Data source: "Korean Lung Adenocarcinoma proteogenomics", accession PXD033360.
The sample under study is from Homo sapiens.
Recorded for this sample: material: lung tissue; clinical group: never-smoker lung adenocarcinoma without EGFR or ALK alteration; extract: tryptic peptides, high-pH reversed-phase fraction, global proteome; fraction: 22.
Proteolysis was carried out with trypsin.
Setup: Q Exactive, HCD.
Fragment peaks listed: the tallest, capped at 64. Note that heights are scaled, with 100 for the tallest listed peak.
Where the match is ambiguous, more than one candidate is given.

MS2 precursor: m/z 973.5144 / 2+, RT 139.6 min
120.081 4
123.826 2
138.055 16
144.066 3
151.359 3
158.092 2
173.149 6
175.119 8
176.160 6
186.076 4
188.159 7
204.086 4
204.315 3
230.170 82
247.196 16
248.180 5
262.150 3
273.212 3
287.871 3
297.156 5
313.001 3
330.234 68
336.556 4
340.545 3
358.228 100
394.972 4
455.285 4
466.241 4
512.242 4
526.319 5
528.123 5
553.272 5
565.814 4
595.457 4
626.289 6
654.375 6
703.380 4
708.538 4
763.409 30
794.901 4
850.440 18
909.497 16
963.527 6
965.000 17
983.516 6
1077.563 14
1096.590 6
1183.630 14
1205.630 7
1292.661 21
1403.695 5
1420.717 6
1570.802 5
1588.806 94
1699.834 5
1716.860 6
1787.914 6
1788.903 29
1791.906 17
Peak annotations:
- y1 +R, 175.12
- y2 +S, 262.15
- y4 +GF, 466.24
- y5 +S, 553.27
- y7 +PL, 763.41
- y8 +S, 850.44
- y9 +L, 963.53
- y10 +N, 1077.56
- y11 +Q, 1205.63
- y12 +S, 1292.66
- y13 +Q, 1420.72
- y15 +PA, 1588.81
- y15++, 794.90
- b1 +[TMT6plex]-Q, 358.23
- b2 +P, 455.29
- b3 +A, 526.32
- b4 +Q, 654.38
- b7 +SQN, 983.52
- b8 +L, 1096.59
- b9 +S, 1183.63
- y1-NH3, 158.09
- y13-NH3, 1403.70
- y15-H2O, 1570.80
- a1, 330.23
- parent-NH3++, 965.00
- int. PAQ, 297.16
- int. PAQSQ, 512.24
- int. PAQSQN, 626.29
- Imm-F, 120.08
- intact tag, 230.17
Matches: {"[TMT6plex]-QPAQSQNLSPLSGFSR": "almost certain, 99%"}
Calculated mass: 1945.0220 Da | Error: -4.0 ppm | Explained intensity: 74% | Bonds covered: 13 of 15 | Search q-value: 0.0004 | Observed mass: 1945.014 Da